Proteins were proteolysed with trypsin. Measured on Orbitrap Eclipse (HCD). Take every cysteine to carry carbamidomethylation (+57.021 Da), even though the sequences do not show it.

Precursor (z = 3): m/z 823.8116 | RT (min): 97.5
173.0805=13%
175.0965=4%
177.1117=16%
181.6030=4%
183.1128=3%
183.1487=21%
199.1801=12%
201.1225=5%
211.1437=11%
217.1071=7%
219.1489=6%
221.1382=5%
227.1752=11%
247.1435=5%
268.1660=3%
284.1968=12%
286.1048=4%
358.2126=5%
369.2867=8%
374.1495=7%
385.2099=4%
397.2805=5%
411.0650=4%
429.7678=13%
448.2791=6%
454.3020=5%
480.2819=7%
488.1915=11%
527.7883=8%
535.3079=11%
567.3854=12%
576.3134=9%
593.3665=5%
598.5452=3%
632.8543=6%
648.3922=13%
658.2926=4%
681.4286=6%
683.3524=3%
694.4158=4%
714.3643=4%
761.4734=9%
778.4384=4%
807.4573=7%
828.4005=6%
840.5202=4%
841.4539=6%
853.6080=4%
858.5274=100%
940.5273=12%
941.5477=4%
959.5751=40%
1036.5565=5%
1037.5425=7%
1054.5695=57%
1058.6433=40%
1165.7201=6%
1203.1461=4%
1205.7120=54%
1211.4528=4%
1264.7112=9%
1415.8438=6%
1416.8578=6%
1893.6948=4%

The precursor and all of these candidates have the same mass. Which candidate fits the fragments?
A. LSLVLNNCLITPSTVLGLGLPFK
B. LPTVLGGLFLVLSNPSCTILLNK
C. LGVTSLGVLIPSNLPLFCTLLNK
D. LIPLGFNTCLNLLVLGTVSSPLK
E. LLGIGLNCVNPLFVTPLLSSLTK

Option E.

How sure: 0.99
Identified fragments: 183.1128 int. VT-H2O; 183.1487 int. PL-CO; 199.1801 a2; 201.1225 int. VT; 211.1437 int. PL; 219.1489 int. FV-CO; 227.1752 b2; 247.1435 int. FV; 284.1968 b3; 358.2126 int. PLF; 369.2867 a4; 374.1495 int. NCV; 397.2805 b4; 429.7678 y8²⁺; 448.2791 y4; 454.3020 b5; 488.1915 int. NCVN; 535.3079 y5; 567.3854 b6; 648.3922 y6; 681.4286 b7; 761.4734 y7; 840.5202 y8-H2O; 841.4539 b8; 858.5274 y8; 940.5273 b9; 959.5751 y9; 1036.5565 b10-H2O; 1037.5425 b10-NH3; 1054.5695 b10; 1058.6433 y10; 1205.7120 y11; 1264.7112 b12; 1415.8438 y13; 1416.8578 y13 M+1